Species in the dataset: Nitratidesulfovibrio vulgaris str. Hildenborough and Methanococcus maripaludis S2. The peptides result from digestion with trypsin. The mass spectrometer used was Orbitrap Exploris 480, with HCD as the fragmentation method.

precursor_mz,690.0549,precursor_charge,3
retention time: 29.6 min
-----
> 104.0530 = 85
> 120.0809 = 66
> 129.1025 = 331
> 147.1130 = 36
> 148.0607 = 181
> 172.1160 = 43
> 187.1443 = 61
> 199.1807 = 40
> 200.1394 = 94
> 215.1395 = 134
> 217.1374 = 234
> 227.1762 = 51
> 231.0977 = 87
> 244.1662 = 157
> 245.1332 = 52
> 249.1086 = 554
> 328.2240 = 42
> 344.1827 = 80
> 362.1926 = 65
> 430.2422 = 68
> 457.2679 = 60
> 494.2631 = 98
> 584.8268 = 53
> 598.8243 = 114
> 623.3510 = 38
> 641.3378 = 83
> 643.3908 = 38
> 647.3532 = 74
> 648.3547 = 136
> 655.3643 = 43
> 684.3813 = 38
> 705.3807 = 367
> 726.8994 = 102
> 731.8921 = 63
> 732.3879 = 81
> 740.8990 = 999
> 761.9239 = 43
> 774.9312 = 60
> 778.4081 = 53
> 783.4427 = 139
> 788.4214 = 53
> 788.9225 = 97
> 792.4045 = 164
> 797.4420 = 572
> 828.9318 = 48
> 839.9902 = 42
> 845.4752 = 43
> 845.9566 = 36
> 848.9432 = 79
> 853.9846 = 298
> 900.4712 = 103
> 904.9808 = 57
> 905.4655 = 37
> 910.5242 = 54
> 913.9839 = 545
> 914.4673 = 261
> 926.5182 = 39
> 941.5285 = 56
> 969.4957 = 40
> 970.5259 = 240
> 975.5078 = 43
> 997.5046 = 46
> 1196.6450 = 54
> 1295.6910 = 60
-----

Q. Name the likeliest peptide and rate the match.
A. AKVTSRPGQDGVVNAILLTE (very strong, 99%)

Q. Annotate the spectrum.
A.
148.0607  y1
187.1443  internal LT-CO
199.1807  internal IL-CO
200.1394  b2
215.1395  internal LT
227.1762  internal IL
231.0977  y2-H2O
249.1086  y2
328.2240  internal LLT
344.1827  y3-H2O
362.1926  y3
457.2679  y4-H2O
598.8243  b12++
643.3908  b6
648.3547  b13++
684.3813  prec-NH3+++
705.3807  b14++
731.8921  b15-H2O++
732.3879  b15-NH3++
740.8990  b15++
788.9225  b16-NH3++
797.4420  b16++
845.4752  b17-NH3++
853.9846  b17++
910.5242  b18++
1196.6450  b12

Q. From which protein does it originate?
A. Small ribosomal subunit protein eS8 (rps8e, P61300, Methanococcus maripaludis), residues 109 to 128.